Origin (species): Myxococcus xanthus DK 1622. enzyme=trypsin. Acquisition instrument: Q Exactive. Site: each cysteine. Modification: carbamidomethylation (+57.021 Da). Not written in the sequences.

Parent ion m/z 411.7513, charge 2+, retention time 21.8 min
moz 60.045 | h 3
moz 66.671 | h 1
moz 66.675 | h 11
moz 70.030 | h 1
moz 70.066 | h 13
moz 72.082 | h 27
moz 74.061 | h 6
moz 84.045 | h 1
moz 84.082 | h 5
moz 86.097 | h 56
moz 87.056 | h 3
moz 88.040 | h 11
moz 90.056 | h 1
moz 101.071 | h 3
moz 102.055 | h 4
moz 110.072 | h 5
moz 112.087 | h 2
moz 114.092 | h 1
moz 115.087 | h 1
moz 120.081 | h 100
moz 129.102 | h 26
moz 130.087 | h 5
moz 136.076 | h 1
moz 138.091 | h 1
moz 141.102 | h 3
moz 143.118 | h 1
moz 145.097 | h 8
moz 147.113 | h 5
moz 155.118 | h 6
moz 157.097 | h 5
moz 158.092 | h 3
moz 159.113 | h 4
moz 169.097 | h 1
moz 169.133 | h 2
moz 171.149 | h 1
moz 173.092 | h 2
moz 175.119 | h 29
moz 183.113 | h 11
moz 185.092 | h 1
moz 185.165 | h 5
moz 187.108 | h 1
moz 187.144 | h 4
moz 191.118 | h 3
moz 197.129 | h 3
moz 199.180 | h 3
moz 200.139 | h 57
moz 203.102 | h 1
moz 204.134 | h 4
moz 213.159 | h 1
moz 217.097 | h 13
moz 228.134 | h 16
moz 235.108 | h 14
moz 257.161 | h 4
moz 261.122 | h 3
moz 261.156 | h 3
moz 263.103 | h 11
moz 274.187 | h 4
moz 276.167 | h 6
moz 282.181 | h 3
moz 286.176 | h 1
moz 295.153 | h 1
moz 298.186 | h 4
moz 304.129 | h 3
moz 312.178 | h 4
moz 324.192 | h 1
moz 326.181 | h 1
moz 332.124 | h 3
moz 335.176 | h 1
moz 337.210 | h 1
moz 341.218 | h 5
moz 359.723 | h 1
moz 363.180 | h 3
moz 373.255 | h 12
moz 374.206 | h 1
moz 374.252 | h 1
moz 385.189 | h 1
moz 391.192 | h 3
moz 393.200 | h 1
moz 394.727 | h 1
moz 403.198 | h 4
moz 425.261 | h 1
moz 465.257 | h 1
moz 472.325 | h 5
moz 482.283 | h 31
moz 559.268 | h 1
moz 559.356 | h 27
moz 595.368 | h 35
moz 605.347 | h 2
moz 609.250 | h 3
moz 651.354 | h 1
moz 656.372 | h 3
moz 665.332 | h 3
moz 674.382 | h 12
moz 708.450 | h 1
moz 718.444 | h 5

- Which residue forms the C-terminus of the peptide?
  The residue is arginine (R).

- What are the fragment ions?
  imm(L/I) 86.097 | a1 87.056 | imm(H) 110.072 | imm(R-NH3) 112.087 | y1-NH3 158.092 | y1 175.119 | a2 200.139 | b2 228.134 | y2-NH3 295.153 | y5^2 298.186 | y2 312.178 | b3-NH3 324.192 | b3 341.218 | y3 425.261 | y4-NH3 465.257 | y4 482.283 | y5 595.368 | y6 708.450

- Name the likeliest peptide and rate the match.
  NLLGLHR (prob. 99%)
Another precursor seems to contribute: FDSVVVR/2 at m/z 411.23, with b2 263.103 | y2 274.187 | y3 373.255 | y4 472.325 | y5 559.356 | y6 674.382